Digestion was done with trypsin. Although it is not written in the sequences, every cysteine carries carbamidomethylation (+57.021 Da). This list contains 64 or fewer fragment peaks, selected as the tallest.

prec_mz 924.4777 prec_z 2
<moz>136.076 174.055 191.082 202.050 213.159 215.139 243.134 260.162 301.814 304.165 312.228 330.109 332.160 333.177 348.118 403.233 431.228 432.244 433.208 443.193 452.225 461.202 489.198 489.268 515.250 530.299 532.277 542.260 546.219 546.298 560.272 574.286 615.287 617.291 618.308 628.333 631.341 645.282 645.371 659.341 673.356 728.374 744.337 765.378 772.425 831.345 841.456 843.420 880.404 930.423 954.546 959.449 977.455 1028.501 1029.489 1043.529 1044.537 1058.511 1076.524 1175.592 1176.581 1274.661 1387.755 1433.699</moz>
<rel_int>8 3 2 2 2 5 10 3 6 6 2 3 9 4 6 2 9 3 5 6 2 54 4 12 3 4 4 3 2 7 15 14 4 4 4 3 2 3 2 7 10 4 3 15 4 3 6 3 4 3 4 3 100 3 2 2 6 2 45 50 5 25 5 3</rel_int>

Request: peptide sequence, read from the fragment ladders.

For precursor m/z 924.4777 and charge 2+: neutral mass 1846.941 Da.

The y-ion series, read from the C-terminus, with a start of 19.018 (water plus a proton):
y? 333.177: +314.159 = a gap, perhaps K + W
y? 432.244: +99.067 = V
y? 489.268: +57.024 = G
y? 618.308: +129.040 = E
y? 765.378: +147.070 = F
y? 880.404: +115.026 = D
y? 977.455: +97.051 = P
y? 1076.524: +99.069 = V
y? 1175.592: +99.068 = V
y? 1274.661: +99.069 = V
y? 1387.755: +113.094 = L/I
How far from the last y ion to MH+? 460.19 = a gap of unknown composition

b ladder, read from the N-terminal end, beginning with a proton (1.007):
b2 243.134: +242.127 = a gap, perhaps E + L/I, or K + N
b? 461.202: +218.068 = a gap, perhaps A + M(+15.99), or M + S
b? 574.286: +113.084 = L/I
b? 673.356: +99.070 = V
b? 772.425: +99.069 = V

Putting the steps together: <gap 242.127><gap 218.068>LVVVPDFEGV<gap 314.159>. This is not a full sequence. I and L are not distinguished.

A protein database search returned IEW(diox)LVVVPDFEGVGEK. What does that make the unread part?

242.127: IE, 242.127 by calculation
218.068: W(diox), 218.069 by calculation
314.159: GEK, 314.159 by calculation
Peptide mass: 1846.935 Da (calculated).

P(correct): 90%
Assignments: y9+ (977.455) | b3+ (461.202) | y11+ (1175.592) | y10+ (1076.524) | y12+ (1274.661) | int. EW(diox)LV (560.272) | y7+ (765.378) | b4+ (574.286) | y5+ (489.268) | b2+ (243.134) | b5+ (673.356) | int. W(diox)L (332.160) | int. W(diox)LV (431.228) | int. EW(diox) (348.118) | int. W(diox)L-CO (304.165) | b3-H2O+ (443.193) | a2+ (215.139) | a3+ (433.208) | y13+ (1387.755) | y3+ (333.177) | b6+ (772.425) | int. PDFE (489.198) | y6+ (618.308) | y8+ (880.404) | int. W(diox)LVV (530.299) | y9-H2O+ (959.449) | int. EW(diox)-H2O (330.109) | y4+ (432.244) | int. LV (213.159) | int. PDFEG (546.219) | y10-H2O+ (1058.511) | int. LVV (312.228)